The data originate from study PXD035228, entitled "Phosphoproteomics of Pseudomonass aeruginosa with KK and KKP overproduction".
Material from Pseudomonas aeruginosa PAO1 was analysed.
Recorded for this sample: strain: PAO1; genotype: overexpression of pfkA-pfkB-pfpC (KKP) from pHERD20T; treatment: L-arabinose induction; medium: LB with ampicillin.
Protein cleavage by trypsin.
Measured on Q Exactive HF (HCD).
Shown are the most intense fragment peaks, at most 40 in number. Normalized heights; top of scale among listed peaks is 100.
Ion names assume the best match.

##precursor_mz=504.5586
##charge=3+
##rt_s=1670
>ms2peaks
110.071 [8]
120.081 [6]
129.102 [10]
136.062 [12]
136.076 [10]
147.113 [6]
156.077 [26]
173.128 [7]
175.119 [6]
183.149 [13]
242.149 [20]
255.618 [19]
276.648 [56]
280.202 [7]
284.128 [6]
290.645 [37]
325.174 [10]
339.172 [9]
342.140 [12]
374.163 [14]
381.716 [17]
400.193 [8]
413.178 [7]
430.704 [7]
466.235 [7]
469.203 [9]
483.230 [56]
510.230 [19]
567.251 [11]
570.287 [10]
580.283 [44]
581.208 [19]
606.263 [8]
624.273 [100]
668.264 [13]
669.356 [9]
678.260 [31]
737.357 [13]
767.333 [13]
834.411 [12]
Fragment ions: 156.077 y1 | 342.140 y3 | 413.178 y4 | 510.230 y5 | 255.618 y5²⁺ | 567.251 y6 | 284.128 y6²⁺ | 624.273 y7 | 737.357 y8 | 834.411 y9 | 466.235 y10²⁺ | 400.193 b3 | 581.208 b4 | 678.260 b5 | 606.263 y7-H2O | 483.230 b4-H3PO4 | 580.283 b5-H3PO4 | 290.645 b5-H3PO4²⁺ | 339.172 b6-H3PO4²⁺ | 110.071 Imm-H
Candidate: RENT[Phospho]PPIGGPAGEH [99%]
Monoisotopic mass: 1510.6566 Da
Error: -1.7 ppm
Intensity explained: 64%
Bonds covered: 10 of 13
Protein's organism: Pseudomonas aeruginosa
Observed mass: 1510.654 Da